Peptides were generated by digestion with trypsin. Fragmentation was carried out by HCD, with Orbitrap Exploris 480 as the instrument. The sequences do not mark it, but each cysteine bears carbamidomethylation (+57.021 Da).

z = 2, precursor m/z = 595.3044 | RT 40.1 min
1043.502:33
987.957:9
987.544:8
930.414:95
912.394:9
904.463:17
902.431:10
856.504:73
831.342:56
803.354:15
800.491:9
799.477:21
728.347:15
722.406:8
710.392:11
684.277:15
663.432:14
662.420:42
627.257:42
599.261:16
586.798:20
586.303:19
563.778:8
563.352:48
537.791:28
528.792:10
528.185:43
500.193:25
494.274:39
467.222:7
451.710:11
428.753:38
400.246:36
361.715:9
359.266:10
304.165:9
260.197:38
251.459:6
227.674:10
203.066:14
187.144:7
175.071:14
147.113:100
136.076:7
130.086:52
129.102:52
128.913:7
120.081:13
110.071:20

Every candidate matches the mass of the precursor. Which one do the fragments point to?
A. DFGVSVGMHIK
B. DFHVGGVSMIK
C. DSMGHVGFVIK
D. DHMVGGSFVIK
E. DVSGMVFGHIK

C
Match counts for b and y ions: 5 for A, 5 for B, 19 for C, 8 for D and 5 for E.

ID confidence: high
Fragment ions:
y(1): 147.11
y(2): 260.20
y(3): 359.27
y(5): 563.35
y(6): 662.42
y(7): 799.48
y(7)(2+): 400.25
y(8): 856.50
y(8)(2+): 428.75
y(9): 987.54
y(9)(2+): 494.27
y(10)(2+): 537.79
b(2): 203.07
b(5): 528.19
b(6): 627.26
b(7): 684.28
b(8): 831.34
b(9): 930.41
b(10): 1043.50
y(1)-H2O: 129.10
y(1)-NH3: 130.09
y(10)-H2O(2+): 528.79
b(9)-H2O: 912.39
a(2): 175.07
a(5): 500.19
a(6): 599.26
a(8): 803.35
p-H2O(2+): 586.30
p-NH3(2+): 586.80
internal VGF: 304.17
Imm-H: 110.07
Imm-F: 120.08